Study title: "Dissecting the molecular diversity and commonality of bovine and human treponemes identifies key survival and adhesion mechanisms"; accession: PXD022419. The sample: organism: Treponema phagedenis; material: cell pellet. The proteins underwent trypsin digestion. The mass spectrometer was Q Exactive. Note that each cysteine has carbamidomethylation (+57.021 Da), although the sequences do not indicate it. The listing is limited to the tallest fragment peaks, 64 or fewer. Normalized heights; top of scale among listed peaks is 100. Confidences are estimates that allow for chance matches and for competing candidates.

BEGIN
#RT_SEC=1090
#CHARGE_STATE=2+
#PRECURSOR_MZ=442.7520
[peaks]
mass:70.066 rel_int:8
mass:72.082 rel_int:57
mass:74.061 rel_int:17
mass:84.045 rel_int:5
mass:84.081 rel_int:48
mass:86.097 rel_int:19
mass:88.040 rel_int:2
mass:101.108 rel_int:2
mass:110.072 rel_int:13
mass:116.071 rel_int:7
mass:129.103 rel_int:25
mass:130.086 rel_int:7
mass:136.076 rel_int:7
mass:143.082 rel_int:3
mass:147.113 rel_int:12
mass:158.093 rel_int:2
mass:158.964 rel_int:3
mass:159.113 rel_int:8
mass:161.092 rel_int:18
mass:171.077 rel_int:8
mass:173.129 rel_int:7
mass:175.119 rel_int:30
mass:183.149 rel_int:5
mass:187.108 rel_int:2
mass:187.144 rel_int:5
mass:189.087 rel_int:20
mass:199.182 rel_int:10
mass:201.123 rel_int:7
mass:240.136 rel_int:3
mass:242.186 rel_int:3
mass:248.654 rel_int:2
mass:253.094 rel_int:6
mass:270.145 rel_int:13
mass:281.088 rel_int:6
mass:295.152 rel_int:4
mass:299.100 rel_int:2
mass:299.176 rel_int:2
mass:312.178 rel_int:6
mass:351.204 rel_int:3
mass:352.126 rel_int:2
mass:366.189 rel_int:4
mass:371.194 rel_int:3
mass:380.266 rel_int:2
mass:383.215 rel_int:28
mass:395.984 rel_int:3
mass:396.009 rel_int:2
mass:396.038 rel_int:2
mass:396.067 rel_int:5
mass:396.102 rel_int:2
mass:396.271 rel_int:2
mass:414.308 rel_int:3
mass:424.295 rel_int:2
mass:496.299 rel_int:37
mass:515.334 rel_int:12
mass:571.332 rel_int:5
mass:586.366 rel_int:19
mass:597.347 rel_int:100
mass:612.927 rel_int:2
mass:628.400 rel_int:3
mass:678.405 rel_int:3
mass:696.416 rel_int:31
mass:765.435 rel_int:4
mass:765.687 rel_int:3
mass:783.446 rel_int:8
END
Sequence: TSVTIAHR
Confidence: 99%
Formula: C37H65N13O12; Precursor mass error: +2.1 ppm; Bonds covered: 7 of 7; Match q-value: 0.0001; Observed mass: 883.489 Da; Order taken from the database: none
Assignments:
72.082	immonium V
74.061	a1
86.097	immonium L/I
110.072	immonium H
158.093	y1-NH3
159.113	internal-SV-CO
161.092	a2
171.077	b2-H2O
173.129	internal-VT-CO
175.119	y1
187.108	internal-SV
189.087	b2
201.123	internal-VT
248.654	y4^2
270.145	b3-H2O
295.152	y2-NH3
299.176	y5^2
312.178	y2
366.189	y3-NH3
371.194	b4-H2O
383.215	y3
496.299	y4
597.347	y5
678.405	y6-H2O
696.416	y6
765.435	y7-H2O
783.446	y7